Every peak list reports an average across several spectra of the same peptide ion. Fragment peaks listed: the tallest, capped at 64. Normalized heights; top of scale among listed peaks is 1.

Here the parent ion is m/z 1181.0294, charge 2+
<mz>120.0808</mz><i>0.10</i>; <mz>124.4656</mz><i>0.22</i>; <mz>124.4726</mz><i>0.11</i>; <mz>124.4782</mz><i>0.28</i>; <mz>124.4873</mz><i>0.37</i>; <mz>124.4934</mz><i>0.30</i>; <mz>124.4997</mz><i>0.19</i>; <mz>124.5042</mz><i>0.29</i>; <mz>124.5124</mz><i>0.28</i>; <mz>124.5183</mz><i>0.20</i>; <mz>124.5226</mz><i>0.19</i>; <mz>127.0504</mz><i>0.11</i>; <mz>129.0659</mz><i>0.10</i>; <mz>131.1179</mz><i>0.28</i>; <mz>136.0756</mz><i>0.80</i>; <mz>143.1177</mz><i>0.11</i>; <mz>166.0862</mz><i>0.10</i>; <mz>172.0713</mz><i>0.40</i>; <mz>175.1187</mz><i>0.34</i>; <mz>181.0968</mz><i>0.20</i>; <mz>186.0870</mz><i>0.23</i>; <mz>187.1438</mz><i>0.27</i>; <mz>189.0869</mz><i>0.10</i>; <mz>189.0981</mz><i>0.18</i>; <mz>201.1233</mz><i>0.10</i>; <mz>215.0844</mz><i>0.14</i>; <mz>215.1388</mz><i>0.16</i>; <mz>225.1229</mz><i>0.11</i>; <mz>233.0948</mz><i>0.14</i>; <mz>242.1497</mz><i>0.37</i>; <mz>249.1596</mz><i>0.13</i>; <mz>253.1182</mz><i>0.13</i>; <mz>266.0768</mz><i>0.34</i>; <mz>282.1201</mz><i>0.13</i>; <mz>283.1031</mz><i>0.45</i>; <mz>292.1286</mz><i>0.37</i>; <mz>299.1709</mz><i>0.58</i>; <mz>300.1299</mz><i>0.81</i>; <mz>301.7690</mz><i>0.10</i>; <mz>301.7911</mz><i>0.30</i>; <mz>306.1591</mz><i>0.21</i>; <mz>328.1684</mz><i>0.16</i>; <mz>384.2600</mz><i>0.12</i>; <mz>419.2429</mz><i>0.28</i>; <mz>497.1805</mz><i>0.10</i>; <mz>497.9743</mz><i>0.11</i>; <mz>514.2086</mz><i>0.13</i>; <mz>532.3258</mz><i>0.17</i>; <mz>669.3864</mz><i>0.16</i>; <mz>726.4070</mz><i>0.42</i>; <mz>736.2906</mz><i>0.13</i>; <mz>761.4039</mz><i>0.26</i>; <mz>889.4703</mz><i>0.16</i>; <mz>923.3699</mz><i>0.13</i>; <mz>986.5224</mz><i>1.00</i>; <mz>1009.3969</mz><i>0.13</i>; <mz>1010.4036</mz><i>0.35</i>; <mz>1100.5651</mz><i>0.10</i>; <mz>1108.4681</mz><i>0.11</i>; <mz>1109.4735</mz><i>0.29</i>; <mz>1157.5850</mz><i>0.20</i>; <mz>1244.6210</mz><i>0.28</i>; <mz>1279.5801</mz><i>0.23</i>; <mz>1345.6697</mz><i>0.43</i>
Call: NGQMT(ph)IYQTSGNPYGHIIMR
Conf.: 65%
Runners-up: NGQMTIY(ph)QTSGNPYGHIIMR (prob. 30%)
Positional isomers that this scan does not fully resolve.
From protein: Phospho-2-dehydro-3-deoxyheptonate aldolase, Trp-sensitive (aroH, P00887)
Location: 214-233
Peaks accounted for under the best match: 175.1187 -> y1; 306.1591 -> y2; 419.2429 -> y3; 532.3258 -> y4; 669.3864 -> y5; 726.4070 -> y6; 889.4703 -> y7; 986.5224 -> y8; 1100.5651 -> y9; 1157.5850 -> y10; 1244.6210 -> y11; 1345.6697 -> y12; 172.0713 -> b2; 300.1299 -> b3; 282.1201 -> b3-H2O; 283.1031 -> b3-NH3; 514.2086 -> b5-H3PO4; 186.0870 -> int(GQ); 189.0869 -> int(TS); 292.1286 -> int(YQ); 136.0756 -> immonium Y

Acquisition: Species of origin: Escherichia coli. For these spectra the fragmentation method was HCD.